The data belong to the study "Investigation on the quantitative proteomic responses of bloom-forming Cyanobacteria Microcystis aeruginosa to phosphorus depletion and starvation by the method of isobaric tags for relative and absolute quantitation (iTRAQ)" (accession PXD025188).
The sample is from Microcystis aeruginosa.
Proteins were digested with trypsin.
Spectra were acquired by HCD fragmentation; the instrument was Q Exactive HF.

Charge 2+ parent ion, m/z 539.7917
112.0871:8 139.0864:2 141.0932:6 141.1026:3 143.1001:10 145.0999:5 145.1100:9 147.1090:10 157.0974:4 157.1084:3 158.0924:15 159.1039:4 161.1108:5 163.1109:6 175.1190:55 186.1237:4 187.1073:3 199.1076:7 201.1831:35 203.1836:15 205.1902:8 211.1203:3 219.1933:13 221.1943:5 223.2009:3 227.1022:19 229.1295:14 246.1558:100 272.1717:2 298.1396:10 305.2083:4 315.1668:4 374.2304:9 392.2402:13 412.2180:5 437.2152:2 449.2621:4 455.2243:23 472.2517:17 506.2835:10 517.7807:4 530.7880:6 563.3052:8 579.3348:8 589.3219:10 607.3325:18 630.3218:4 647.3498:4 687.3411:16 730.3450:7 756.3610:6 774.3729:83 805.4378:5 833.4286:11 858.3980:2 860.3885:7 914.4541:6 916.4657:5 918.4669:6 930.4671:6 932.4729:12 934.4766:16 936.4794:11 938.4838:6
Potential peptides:
* [+304.2054]-SGGTPEAR, probability 99%
Chemical formula: C37[13C]7H75N14[15N]O16
Calculated monoisotopic mass: 1077.5721 Da
Precursor mass error: -3.1 ppm
Source protein: Glucose-6-phosphate isomerase (pgi, B0JVE7)
Taxon: Microcystis aeruginosa
Measured neutral mass: 1077.569 Da
Marked peaks: {"246.1558": "y2", "175.1190": "y1", "455.2243": "y4-NH3", "227.1022": "PE internal", "607.3325": "b4", "472.2517": "y4", "687.3411": "y7", "158.0924": "y1-NH3", "229.1295": "y2-NH3", "392.2402": "b1", "833.4286": "b6", "589.3219": "b4-H2O", "506.2835": "b3", "298.1396": "PEA internal", "112.0871": "imm(R-NH3)", "199.1076": "TP internal", "530.7880": "precursor-H2O^2", "805.4378": "a6", "449.2621": "b2", "630.3218": "y6", "157.1084": "y1-H2O"}